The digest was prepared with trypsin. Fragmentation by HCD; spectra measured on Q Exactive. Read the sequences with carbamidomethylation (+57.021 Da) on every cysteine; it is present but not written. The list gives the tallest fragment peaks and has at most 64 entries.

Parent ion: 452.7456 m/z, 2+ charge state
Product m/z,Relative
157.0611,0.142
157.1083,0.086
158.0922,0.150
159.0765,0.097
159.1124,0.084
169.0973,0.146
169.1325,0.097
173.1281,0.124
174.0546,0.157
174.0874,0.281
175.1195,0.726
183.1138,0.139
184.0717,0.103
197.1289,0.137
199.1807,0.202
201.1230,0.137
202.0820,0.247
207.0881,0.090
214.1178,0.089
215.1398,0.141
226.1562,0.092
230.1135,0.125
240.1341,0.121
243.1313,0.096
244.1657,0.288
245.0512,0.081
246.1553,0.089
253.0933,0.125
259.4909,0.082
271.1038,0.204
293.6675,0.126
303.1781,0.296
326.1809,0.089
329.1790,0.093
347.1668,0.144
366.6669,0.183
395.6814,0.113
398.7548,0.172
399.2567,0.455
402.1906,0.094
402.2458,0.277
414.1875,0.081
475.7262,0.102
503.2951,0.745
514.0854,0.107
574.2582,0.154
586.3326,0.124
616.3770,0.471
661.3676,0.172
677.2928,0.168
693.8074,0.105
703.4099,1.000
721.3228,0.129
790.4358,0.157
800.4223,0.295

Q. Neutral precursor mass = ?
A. Using (m/z − 1.00728) × 2, the mass is 903.477 Da.

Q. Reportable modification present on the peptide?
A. Negative.

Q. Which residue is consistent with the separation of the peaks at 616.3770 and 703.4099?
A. The difference is 87.0329, which corresponds to serine (S), residue mass 87.0320.

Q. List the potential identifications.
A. NSSLTVGAR
Reliability: 99%

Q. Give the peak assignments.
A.
m/z 157.11: y1-H2O
m/z 158.09: y1-NH3
m/z 173.13: internal-SL-CO
m/z 174.09: a2
m/z 175.12: y1
m/z 183.11: internal-SL-H2O
m/z 184.07: b2-H2O
m/z 197.13: internal-LT-H2O
m/z 201.12: internal-SL
m/z 202.08: b2
m/z 215.14: internal-LT
m/z 246.16: y2
m/z 271.10: b3-H2O
m/z 303.18: y3
m/z 329.18: internal-TVGA
m/z 402.19: b4
m/z 402.25: y4
m/z 503.30: y5
m/z 616.38: y6
m/z 703.41: y7
m/z 790.44: y8

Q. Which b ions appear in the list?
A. b2 and b4.